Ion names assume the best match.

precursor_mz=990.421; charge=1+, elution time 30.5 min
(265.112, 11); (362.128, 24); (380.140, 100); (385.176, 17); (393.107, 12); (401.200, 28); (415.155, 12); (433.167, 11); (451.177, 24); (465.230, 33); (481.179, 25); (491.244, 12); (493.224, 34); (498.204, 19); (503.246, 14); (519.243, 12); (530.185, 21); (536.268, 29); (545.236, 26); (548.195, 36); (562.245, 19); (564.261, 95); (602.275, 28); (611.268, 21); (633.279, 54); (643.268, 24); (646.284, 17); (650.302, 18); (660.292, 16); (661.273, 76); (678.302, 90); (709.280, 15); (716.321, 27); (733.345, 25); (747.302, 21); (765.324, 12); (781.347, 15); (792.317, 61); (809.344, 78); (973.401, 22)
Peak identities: 498.204 [y4] | 611.268 [y5] | 265.112 [b2] | 380.140 [b3] | 493.224 [b4] | 564.261 [b5] | 678.302 [b6] | 809.344 [b7] | 481.179 [y4-NH3] | 709.280 [y6-NH3] | 660.292 [b6-H2O] | 661.273 [b6-NH3] | 792.317 [b7-NH3] | 465.230 [a4] | 536.268 [a5] | 650.302 [a6] | 781.347 [a7] | 973.401 [precursor-NH3] | 401.200 [int. TDLA]
Call: YTDLANMY
Match confidence: near certain, 99%
Chemical formula: C44H63N9O15S | Intensity explained: 64% | From protein: Interferon-induced protein with tetratricopeptide repeats 5 (IFIT5, Q13325) | Observed mass: 989.414 Da

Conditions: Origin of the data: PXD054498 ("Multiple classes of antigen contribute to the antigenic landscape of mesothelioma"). The sample was taken from Homo sapiens. Sample conditions: material: pleural effusion cells; clinical group: epithelioid malignant pleural mesothelioma; extract: HLA class I peptides (W6/32 immunoprecipitation). The peptides were not produced by a protease digestion step. Spectrometer: Bruker Daltonics timsTOF series.